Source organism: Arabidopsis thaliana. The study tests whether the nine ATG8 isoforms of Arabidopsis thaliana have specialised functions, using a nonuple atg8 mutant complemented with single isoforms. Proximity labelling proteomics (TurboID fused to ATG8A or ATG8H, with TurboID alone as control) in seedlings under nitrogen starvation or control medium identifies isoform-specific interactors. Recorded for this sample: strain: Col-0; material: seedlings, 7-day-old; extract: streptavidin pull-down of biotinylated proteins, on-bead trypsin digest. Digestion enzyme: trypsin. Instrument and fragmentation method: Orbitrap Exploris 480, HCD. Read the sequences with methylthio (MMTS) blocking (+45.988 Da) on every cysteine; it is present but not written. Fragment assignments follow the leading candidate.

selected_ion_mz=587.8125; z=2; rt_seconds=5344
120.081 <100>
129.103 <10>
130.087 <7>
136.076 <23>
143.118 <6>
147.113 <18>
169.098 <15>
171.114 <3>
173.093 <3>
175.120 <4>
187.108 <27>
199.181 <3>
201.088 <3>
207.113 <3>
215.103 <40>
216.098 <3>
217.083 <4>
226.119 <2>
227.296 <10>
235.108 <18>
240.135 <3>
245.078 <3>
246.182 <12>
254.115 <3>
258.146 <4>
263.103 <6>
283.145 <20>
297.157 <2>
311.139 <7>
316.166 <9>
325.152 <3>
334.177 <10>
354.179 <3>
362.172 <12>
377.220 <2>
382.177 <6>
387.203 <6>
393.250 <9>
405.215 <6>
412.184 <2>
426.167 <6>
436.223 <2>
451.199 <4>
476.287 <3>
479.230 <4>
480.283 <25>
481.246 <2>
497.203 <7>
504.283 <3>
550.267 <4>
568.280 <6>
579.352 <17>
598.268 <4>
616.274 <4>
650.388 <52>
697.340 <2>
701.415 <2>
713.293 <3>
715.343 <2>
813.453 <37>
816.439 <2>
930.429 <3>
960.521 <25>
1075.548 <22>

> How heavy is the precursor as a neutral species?
Evaluating 2 × (m/z − 1.00728) gives 1173.610 Da.

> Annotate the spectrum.
147.113 → y1+
246.182 → y2+
393.250 → y3+
480.283 → y4+
579.352 → y5+
650.388 → y6+
813.453 → y7+
960.521 → y8+
1075.548 → y9+
215.103 → b2+
362.172 → b3+
129.103 → y1-H2O+
130.087 → y1-NH3+
187.108 → a2+
334.177 → a3+
143.118 → int. AV-CO
171.114 → int. AV
207.113 → int. YA-CO
235.108 → int. YA
240.135 → int. AVS-H2O
258.146 → int. AVS
263.103 → int. DF
283.145 → int. FY-CO
311.139 → int. FY
382.177 → int. FYA
405.215 → int. AVSF
426.167 → int. DFY
481.246 → int. FYAV
497.203 → int. DFYA
120.081 → immonium F
136.076 → immonium Y

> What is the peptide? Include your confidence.
VDFYAVSFVK
Estimated probability: 99%

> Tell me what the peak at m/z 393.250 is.
m/z 393.250 is y3+: the last 3 residues (FVK), charge 1+.

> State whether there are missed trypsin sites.
Missed sites: 0.